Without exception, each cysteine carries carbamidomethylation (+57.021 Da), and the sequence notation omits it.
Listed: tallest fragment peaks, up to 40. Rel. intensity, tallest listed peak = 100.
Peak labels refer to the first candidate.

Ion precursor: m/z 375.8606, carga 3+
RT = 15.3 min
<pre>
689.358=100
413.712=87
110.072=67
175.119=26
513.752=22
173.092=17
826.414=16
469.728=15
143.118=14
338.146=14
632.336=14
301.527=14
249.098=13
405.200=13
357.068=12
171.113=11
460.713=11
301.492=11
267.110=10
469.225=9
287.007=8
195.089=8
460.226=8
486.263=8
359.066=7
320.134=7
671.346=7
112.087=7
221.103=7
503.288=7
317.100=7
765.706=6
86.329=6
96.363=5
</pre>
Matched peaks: y1 +R 175.119, y5 632.336, y6 +G 689.358, y7 +H 826.414, y7^2 413.712, y9^2 +AE 513.752, b2 +VA 171.113, y4-17 486.263, y6-18 671.346, y7-17^2 405.200, y8-18^2 469.225, a2 143.118, internal HG 195.089, internal EH-18 249.098, internal EH 267.110, internal AEH-18 320.134, internal AEH 338.146, immonium H 110.072, immonium R-17 112.087
ID: VAEHGEQTVR
Certainty: confident
Modified residues: none
Elemental formula: C46H76N16O17
Mass error: +2.2 ppm
Intensity explained: 76%
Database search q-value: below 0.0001
Source protein: Heparin-binding hemagglutinin (OGH68_16720, A0ABY6I8D3)
Protein positions: 122-131
Organism: Streptomyces peucetius

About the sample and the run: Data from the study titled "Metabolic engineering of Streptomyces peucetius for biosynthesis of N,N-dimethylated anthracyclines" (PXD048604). Taxonomy: Streptomyces peucetius subsp. caesius. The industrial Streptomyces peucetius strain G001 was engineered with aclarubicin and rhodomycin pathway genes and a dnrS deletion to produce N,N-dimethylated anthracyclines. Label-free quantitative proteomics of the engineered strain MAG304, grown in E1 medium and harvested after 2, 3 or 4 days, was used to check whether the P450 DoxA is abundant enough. Enzymatic digestion was performed using trypsin. The mass spectrometer used was Q Exactive HF, with HCD as the fragmentation method.